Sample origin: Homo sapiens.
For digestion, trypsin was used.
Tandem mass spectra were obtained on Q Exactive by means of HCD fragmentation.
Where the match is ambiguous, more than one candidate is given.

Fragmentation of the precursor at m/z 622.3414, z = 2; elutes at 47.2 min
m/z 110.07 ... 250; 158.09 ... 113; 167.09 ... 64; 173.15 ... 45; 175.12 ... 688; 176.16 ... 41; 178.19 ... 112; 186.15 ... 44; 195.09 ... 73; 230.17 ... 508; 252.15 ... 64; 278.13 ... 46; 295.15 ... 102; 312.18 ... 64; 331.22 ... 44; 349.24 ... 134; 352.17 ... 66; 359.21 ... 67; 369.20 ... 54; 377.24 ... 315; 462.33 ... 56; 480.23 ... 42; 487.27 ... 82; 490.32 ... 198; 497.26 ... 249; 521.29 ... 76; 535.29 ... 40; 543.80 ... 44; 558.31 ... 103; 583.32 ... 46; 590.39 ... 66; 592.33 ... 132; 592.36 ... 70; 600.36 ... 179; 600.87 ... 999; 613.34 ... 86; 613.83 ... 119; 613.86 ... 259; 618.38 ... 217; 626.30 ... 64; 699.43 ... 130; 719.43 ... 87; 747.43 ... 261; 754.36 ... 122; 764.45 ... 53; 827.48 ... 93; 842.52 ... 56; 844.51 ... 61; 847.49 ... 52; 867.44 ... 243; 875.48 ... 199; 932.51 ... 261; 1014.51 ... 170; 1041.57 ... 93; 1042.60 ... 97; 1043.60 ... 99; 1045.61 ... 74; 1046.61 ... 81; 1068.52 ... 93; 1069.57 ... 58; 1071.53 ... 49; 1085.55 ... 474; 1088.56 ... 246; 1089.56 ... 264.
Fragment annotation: 175.12 (y1 +R), 312.18 (y2 +H), 369.20 (y3 +G), 497.26 (y4 +Q), 626.30 (y5 +E), 754.36 (y6 +Q), 867.44 (y7 +L), 377.24 (b1 +(+229.16)-F), 490.32 (b2 +L), 618.38 (b3 +Q), 747.43 (b4 +E), 875.48 (b5 +Q), 932.51 (b6 +G), 1069.57 (b7 +H), 535.29 (b7++), 158.09 (y1-NH3), 295.15 (y2-NH3), 352.17 (y3-NH3), 480.23 (y4-NH3), 349.24 (a1), 462.33 (a2), 590.39 (a3), 719.43 (a4), 847.49 (a5), 1041.57 (a7), 613.34 (parent-H2O++), 613.83 (parent-NH3++), 167.09 (internal-GH-CO), 195.09 (internal-GH), 110.07 (immonium H), 230.17 (whole tag)
Best candidate: (+229.16)-FLQEQGHR
Match confidence: 99%
Formula: C52[13C]4H87N16[15N]O15 | Calculated mass: 1242.6672 Da | Neutral mass: 1242.668 Da